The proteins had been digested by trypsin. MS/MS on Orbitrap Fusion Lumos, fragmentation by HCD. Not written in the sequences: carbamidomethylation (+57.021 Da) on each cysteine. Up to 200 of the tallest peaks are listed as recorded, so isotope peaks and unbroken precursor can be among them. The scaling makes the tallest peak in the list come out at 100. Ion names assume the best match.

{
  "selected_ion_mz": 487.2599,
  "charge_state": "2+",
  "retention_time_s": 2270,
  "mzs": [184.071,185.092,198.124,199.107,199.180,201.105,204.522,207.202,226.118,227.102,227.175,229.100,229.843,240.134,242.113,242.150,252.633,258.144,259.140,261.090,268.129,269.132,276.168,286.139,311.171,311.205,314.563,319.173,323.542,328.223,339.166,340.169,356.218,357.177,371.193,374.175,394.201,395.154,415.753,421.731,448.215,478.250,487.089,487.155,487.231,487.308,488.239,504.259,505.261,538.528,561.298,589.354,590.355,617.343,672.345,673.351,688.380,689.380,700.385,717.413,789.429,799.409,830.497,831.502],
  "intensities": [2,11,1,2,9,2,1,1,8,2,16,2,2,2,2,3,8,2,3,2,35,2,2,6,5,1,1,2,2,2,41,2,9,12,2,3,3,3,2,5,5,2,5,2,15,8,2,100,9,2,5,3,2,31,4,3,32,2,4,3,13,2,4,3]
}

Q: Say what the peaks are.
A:
276.17: y2 +TR
504.26: y4 +PM
252.63: y4²⁺
617.34: y5 +I
688.38: y6 +A
789.43: y7 +T
185.09: b2 +(ac)-AA
286.14: b3 +T
357.18: b4 +A
259.14: y2-NH3
421.73: y8-H2O²⁺
268.13: b3-H2O
339.17: b4-H2O
258.14: a3
478.25: parent-H2O²⁺
201.11: PM-CO internal
229.10: PM internal
269.13: b3-H2O 13C
340.17: b4-H2O 13C
505.26: y4 13C
689.38: y6 13C

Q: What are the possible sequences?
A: (ac)-AATAIPMTR
P(correct): 0.99